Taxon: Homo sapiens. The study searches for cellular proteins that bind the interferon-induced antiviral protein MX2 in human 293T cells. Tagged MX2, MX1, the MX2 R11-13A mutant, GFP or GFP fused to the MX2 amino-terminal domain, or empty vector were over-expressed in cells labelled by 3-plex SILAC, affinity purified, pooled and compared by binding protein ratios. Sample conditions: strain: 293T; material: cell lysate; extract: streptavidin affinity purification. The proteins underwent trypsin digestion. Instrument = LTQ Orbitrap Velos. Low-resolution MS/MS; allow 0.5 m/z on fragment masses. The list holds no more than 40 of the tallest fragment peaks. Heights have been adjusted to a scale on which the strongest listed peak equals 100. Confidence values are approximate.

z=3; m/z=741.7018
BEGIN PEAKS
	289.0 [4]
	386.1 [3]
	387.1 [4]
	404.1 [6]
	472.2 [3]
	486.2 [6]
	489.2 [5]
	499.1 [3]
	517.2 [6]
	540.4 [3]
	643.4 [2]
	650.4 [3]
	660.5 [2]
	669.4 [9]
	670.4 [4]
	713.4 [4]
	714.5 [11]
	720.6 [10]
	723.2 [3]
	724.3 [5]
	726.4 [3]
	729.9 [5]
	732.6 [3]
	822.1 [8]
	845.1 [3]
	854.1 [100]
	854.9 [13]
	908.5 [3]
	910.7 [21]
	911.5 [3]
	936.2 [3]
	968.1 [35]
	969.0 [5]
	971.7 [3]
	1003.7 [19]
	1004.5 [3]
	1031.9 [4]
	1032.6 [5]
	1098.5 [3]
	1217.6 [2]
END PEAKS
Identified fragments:
540.4	y8++
854.1	y14++
910.7	y15++
968.1	y16++
1003.7	y17++
669.4	y17+++
289.0	b3+
404.1	b4+
517.2	b5+
386.1	b4-H2O+
499.1	b5-H2O+
Candidates, best first:
* C[Carbamidomethyl]GADIPSQEADK[Label:2H(4)]M[Oxidation]FFLIEK[Label:2H(4)] [90%]
Modified residues: carbamidomethylation on C1, a SILAC label on K12, oxidation on M13 and a SILAC label on K19; Chemical formula: C97H143[2H]8N23O32S2; Calculated mass: 2222.0839 Da; Mass error: -0.2 ppm; Backbone bonds with an ion: 5 of 18; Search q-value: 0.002; From protein: Interferon-induced GTP-binding protein Mx2 (MX2, P20592); Residues: 407-425